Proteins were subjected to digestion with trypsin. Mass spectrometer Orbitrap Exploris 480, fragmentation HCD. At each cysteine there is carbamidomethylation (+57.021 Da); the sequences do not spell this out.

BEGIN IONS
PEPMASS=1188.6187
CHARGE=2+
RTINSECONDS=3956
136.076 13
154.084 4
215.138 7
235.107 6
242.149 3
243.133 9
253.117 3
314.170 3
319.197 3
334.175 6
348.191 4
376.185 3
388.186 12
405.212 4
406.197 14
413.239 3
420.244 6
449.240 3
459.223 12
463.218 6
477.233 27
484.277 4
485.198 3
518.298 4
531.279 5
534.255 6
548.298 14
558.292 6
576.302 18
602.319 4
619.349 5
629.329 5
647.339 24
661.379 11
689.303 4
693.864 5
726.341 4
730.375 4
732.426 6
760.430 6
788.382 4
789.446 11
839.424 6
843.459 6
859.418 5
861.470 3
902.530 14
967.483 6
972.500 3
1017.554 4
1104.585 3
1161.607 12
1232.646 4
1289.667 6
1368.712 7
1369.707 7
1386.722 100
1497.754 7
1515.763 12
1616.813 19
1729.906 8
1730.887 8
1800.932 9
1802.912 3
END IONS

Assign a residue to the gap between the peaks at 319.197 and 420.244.
The interval measures 101.047 and matches threonine (T), residue mass 101.048.

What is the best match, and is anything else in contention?
EIYAVALTEPGAGSDLGALQTTAK (confident)

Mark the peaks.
{"y3": 319.197, "y4": 420.244, "y5": 548.298, "y7": 732.426, "y8": 789.446, "y9": 902.530, "y10": 1017.554, "y11": 1104.585, "y12": 1161.607, "y13": 1232.646, "y14": 1289.667, "y15": 1386.722, "y15(2+)": 693.864, "y16": 1515.763, "y17": 1616.813, "y18": 1729.906, "y19": 1800.932, "b2": 243.133, "b3": 406.197, "b4": 477.233, "b5": 576.302, "b6": 647.339, "b7": 760.430, "b8": 861.470, "y5-NH3": 531.279, "y15-H2O": 1368.712, "y15-NH3": 1369.707, "y16-H2O": 1497.754, "b3-H2O": 388.186, "b4-H2O": 459.223, "b5-H2O": 558.292, "b6-H2O": 629.329, "b8-H2O": 843.459, "b9-H2O": 972.500, "a2": 215.138, "a4": 449.240, "a6": 619.349, "int YA": 235.107, "int LQ": 242.149, "int YAV": 334.175, "int IYA": 348.191, "int YAVA": 405.212, "int PGAGSD": 485.198, "immonium Y": 136.076}

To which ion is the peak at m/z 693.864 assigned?
Peak m/z 693.864 -> y15(2+): the last 15 residues (PGAGSDLGALQTTAK), charge 2+.